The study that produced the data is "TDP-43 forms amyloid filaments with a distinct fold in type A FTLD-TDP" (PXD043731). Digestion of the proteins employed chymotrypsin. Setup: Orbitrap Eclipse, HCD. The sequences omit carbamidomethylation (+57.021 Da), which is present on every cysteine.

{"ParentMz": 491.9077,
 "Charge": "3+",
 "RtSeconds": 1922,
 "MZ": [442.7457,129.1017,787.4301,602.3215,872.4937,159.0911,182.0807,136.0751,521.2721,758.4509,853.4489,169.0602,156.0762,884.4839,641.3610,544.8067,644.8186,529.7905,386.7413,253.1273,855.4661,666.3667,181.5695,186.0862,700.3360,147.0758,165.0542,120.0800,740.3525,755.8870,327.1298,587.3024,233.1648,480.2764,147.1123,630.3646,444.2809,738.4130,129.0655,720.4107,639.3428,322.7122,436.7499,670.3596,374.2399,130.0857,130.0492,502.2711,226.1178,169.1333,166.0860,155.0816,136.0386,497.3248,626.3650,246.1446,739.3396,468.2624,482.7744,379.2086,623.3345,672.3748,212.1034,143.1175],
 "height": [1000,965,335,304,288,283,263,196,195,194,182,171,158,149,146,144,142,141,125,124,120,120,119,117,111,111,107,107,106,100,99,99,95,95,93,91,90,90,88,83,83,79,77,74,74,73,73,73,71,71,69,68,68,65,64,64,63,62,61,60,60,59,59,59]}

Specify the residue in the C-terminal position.
Lysine (K)

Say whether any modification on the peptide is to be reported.
Modifications to report: none.

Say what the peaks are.
- y1, 147.1123
- y4, 444.2809
- y7, 758.4509
- y8, 872.4937
- y8++, 436.7499
- y9++, 529.7905
- y10++, 587.3024
- y11++, 644.8186
- b2, 186.0862
- y1-H2O, 129.1017
- y1-NH3, 130.0857
- y8-NH3, 855.4661
- y9-NH3++, 521.2721
- y12-NH3++, 700.3360
- b2-NH3, 169.0602
- immonium W, 159.0911

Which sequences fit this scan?
GQDDWNGTRPSLK
Posterior probability: 0.99

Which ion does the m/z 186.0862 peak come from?
Peak at m/z 186.0862, assigned b2: the first 2 residues (GQ), charge 1+.

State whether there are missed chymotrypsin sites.
2 missed, following W5 and L12.